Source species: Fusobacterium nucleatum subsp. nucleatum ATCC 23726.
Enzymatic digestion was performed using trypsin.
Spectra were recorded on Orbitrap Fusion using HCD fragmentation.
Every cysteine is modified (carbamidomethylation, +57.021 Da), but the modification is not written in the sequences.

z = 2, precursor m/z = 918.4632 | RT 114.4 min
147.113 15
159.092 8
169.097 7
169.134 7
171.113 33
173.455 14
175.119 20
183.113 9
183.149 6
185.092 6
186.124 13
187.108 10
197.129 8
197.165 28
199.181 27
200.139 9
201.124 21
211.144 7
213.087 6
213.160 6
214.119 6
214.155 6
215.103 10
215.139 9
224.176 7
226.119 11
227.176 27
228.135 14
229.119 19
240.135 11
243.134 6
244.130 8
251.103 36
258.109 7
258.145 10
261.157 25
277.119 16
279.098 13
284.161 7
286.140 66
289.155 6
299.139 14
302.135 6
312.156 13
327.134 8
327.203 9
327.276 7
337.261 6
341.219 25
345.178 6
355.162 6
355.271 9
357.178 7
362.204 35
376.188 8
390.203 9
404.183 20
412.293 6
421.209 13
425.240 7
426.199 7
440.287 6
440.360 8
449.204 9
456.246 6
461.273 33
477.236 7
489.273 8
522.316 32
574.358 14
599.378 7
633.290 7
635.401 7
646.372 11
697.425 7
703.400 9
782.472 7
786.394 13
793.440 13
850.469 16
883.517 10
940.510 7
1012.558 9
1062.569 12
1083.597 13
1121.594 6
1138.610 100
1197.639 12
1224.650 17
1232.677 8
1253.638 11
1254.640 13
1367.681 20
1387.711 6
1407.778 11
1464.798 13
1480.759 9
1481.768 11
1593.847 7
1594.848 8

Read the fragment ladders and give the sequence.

Precursor neutral mass is 1834.912 Da (m/z 918.4632, charge state 2+).

y ions in order from the C-terminus, measured from water plus a proton (19.018):
y1 147.113: +128.095 = K
y2 261.157: +114.044 = N
y3 362.204: +101.047 = T
y4 461.273: +99.069 = V
y5 574.358: +113.085 = L/I
y6 703.400: +129.042 = E
y7 850.469: +147.069 = F
y(n) 1224.650: +374.181 = a gap of unknown composition
y(n) 1387.711: +163.061 = Y
Delta (MH+ - last y): 448.21 = a gap of unknown composition

Reading from the N-terminal end, the b series starts at a proton (1.007):
b2 171.113: +170.106 = tentatively A + V, or G + L/I, order unknown
b3 286.140: +115.027 = D
b4 449.204: +163.064 = Y

Putting the steps together: <170.106>DYY<374.181>FELVTNK. This is not a full sequence. Read L as L or I.

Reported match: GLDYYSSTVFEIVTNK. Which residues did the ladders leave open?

170.106: GL, 170.106 by calculation
374.181: SSTV, 374.180 by calculation
Total: 1834.899 Da calculated, 1834.912 Da from the precursor.

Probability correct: 0.90
Fragment matches: 286.140 -> b(3), 362.204 -> y(3), 461.273 -> y(4), 171.113 -> b(2), 261.157 -> y(2), 1224.650 -> y(11), 850.469 -> y(7), 147.113 -> y(1), 574.358 -> y(5), 421.209 -> a(4), 258.145 -> a(3), 390.203 -> internal FEI, 703.400 -> y(6), 449.204 -> b(4), 376.188 -> internal VFE, 489.273 -> internal VFEI, 244.130 -> y(2)-NH3, 477.236 -> internal TVFE, 1387.711 -> y(12), 345.178 -> y(3)-NH3
Likely interfering peptide: KILLNDPTFFGAMLVR, 2+, precursor 918.01. Ions: 175.119 -> y(1), 355.271 -> b(3), 646.372 -> y(6), 697.425 -> b(6), 793.440 -> y(7), 940.510 -> y(8), 1138.610 -> y(10), 1253.638 -> y(11), 1367.681 -> y(12), 1480.759 -> y(13), 1593.847 -> y(14)